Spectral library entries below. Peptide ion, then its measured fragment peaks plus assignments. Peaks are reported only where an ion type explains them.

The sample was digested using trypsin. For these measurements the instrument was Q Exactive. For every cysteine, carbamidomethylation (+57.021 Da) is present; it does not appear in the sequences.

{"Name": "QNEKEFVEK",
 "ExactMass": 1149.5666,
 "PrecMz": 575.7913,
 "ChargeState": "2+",
 "peakList": {"84.045": [35, "immonium E-H2O"],"84.081": [100, "immonium K-NH3"],"101.072": [20, "a1"],"102.055": [26, "immonium E"],"120.081": [22, "immonium F"],"129.103": [100, "y1-H2O"],"130.087": [52, "y1-NH3"],"147.113": [71, "y1"],"219.150": [9, "internal FV-CO"],"225.099": [20, "b2-H2O"],"226.082": [16, "b2-NH3"],"229.119": [8, "internal VE"],"243.109": [8, "b2"],"247.145": [4, "internal FV"],"258.145": [80, "y2-H2O"],"276.156": [46, "y2"],"277.119": [9, "internal EF"],"354.141": [13, "b3-H2O"],"355.124": [7, "b3-NH3"],"372.152": [6, "b3"],"375.224": [15, "y3"],"376.187": [7, "internal EFV"],"483.220": [12, "b4-NH3"],"504.282": [8, "y4-H2O"],"511.762": [5, "y8++"],"522.292": [26, "y4"],"611.280": [5, "b5-H2O"],"612.264": [29, "b5-NH3"],"633.325": [13, "y5-H2O"],"651.336": [36, "y5"],"758.345": [14, "b6-H2O"],"759.334": [41, "b6-NH3"],"779.431": [24, "y6"],"890.459": [5, "y7-H2O"],"908.470": [19, "y7"],"986.457": [17, "b8-H2O"]}}
Match probability: 0.99

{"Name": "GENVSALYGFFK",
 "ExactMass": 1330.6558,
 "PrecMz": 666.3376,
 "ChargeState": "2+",
 "peakList": {"102.055": [9, "immonium E"],"120.081": [100, "immonium F"],"129.102": [63, "y1-H2O"],"130.086": [30, "y1-NH3"],"136.076": [35, "immonium Y"],"147.113": [27, "y1"],"159.077": [41, "a2"],"187.072": [47, "b2"],"258.146": [9, "internal VSA"],"272.161": [8, "internal SAL"],"294.182": [40, "y2"],"301.115": [42, "b3"],"498.272": [19, "y4"],"661.332": [14, "y5"],"932.497": [25, "y8"]}}
Match probability: 0.99

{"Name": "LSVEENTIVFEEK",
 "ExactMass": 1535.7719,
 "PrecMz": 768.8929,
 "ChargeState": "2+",
 "peakList": {"120.081": [25, "immonium F"],"129.103": [36, "y1-H2O"],"130.086": [12, "y1-NH3"],"147.113": [26, "y1"],"159.113": [32, "internal SV-CO"],"173.129": [29, "a2"],"183.113": [16, "b2-H2O"],"187.108": [19, "internal SV"],"197.129": [7, "internal TI-H2O"],"201.124": [61, "b2"],"215.139": [6, "internal TI"],"229.119": [28, "internal VE"],"258.146": [19, "y2-H2O"],"259.093": [22, "internal EE"],"276.156": [24, "y2"],"282.182": [32, "b3-H2O"],"311.171": [7, "internal NTI-H2O"],"327.131": [12, "internal ENT-H2O"],"329.183": [13, "internal NTI"],"345.142": [6, "internal ENT"],"387.188": [23, "y3-H2O"],"405.199": [8, "y3"],"406.160": [9, "internal FEE"],"428.252": [7, "internal NTIV"],"474.185": [8, "internal EENT"],"552.267": [94, "y4"],"651.337": [100, "y5"],"764.418": [28, "y6"],"865.467": [21, "y7"],"979.511": [45, "y8"],"1091.530": [9, "y9-NH3"],"1108.553": [61, "y9"],"1237.594": [73, "y10"],"1336.665": [13, "y11"],"1423.698": [12, "y12"]}}
Match probability: 0.99